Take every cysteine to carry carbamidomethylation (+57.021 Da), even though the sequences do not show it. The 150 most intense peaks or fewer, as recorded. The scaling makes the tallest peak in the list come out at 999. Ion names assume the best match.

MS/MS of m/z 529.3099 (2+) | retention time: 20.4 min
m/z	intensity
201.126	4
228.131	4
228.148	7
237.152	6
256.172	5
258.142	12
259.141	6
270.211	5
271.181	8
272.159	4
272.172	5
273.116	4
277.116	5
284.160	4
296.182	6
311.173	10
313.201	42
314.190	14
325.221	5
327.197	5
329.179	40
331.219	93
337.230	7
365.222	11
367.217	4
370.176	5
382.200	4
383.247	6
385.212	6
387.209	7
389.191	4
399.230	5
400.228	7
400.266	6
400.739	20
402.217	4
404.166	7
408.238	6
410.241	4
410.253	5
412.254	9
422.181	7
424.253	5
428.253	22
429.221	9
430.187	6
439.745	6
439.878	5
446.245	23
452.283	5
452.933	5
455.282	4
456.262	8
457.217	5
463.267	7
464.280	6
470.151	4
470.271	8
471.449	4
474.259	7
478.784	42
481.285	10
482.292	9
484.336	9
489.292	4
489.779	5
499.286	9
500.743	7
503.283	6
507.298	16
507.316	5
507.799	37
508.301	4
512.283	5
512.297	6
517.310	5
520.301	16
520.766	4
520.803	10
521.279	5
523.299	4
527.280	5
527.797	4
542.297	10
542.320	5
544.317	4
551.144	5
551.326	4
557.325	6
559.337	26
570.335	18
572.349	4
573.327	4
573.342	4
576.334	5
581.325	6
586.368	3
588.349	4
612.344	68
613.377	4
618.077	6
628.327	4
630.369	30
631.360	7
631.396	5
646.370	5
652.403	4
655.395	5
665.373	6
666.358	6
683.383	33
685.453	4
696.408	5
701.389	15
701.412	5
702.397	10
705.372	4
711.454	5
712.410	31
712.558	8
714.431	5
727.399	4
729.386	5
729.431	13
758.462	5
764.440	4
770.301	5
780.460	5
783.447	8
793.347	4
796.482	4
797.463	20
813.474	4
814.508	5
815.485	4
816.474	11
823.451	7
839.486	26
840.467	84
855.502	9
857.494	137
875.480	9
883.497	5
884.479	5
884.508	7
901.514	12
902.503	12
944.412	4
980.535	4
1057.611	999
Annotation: y2 +RR (331.22); y3 +D (446.25); y4 +L (559.34); y5 +A (630.37); y6 +V (729.43); y6²⁺ (365.22); y7²⁺ +A (400.74); y8 +G (857.49); y9²⁺ +V (478.78); b2 +TV (201.13); b3 +G (258.14); b4 +A (329.18); b5 +V (428.25); b6 +A (499.29); b8 +LD (727.40); b9 +R (883.50); y2-NH3 (314.19); y3-NH3 (429.22); y4-NH3 (542.30); y5-H2O (612.34); y6-NH3 (712.41); y7-NH3 (783.45); y8-H2O (839.49); y8-NH3 (840.47); y9-NH3²⁺ (470.27); b4-H2O (311.17); b5-H2O (410.24); b6-H2O (481.29); a9 (855.50); precursor-H2O²⁺ (520.30); precursor (1057.61); precursor-H2O²⁺ 13C (520.80)
First choice: TVGAVALDRR
Assignment confidence: 99%
Could also be: none
Elemental formula: C44H80N16O14
Calculated mass: 1056.6040 Da
Precursor mass error: +1.2 ppm
Cleavages seen: 9 of 9
Protein match: Isoaspartyl peptidase (CCNA_00612, A0A0H3C7D4)
Neutral mass: 1056.605 Da
Peptide ends: one end was not made by the enzyme
Residues the ladder does not order: none

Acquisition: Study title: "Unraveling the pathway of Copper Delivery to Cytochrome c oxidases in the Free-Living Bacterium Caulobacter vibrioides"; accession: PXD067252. The biological material was derived from Caulobacter vibrioides NA1000. Conditions of this sample: strain: NA1000; material: whole cells. Proteolysis was carried out with trypsin. These spectra were measured on timsTOF Pro.